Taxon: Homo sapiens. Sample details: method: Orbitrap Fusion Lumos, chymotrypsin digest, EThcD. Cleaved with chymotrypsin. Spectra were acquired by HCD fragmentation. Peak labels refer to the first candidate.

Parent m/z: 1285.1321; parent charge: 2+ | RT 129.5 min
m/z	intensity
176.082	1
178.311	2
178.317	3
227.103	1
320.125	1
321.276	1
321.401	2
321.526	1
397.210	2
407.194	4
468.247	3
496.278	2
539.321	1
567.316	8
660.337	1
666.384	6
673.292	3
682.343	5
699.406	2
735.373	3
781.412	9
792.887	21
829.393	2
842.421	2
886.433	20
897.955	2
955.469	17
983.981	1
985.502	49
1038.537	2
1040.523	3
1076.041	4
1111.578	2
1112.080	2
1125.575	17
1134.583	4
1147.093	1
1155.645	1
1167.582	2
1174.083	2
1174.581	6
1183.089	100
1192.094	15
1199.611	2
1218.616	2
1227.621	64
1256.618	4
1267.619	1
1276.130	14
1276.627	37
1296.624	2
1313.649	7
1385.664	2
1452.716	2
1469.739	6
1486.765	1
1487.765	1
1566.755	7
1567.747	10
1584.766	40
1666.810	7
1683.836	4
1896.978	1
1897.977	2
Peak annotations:
  320.125 y2
  660.337 y6
  886.433 y8
  985.502 y9
  1256.618 y12
  1385.664 y13
  1896.978 y17
  1227.621 y22++
  673.292 b6
  829.393 b7
  1313.649 b11
  1469.739 b13
  735.373 b13++
  1584.766 b14
  792.887 b14++
  1683.836 b15
  842.421 b15++
  955.469 b17++
  983.981 b18++
  1040.523 b19++
  1076.041 b20++
  1125.575 b21++
  1183.089 b22++
  1218.616 y22-H2O++
  1038.537 b9-NH3
  1167.582 b10-NH3
  1296.624 b11-NH3
  1452.716 b13-NH3
  1566.755 b14-H2O
  1567.747 b14-NH3
  1666.810 b15-NH3
  1174.083 b22-H2O++
  1174.581 b22-NH3++
  1276.130 p-H2O++
  1276.627 p-NH3++
  227.103 int(PE)
  397.210 int(PEGL)
  468.247 int(PEGLA)
  567.316 int(PEGLAV)
  1897.977 y17 isotope
Rank 1: DGSQRERLIEEGVDVPEGLAVDW - secure
Modifications: none | Calculated monoisotopic mass: 2568.2456 Da | Mass error: +1.6 ppm | Backbone bonds with an ion: 14 of 22 | From protein: Pro-epidermal growth factor (EGF, P01133) | Protein positions: 542-564 | Taxon: Homo sapiens | Measured neutral mass: 2568.250 Da | Termini: one end was not made by the enzyme | Stretches of unproven order: G2-E6, L8-E10, G12-V13, P16-E17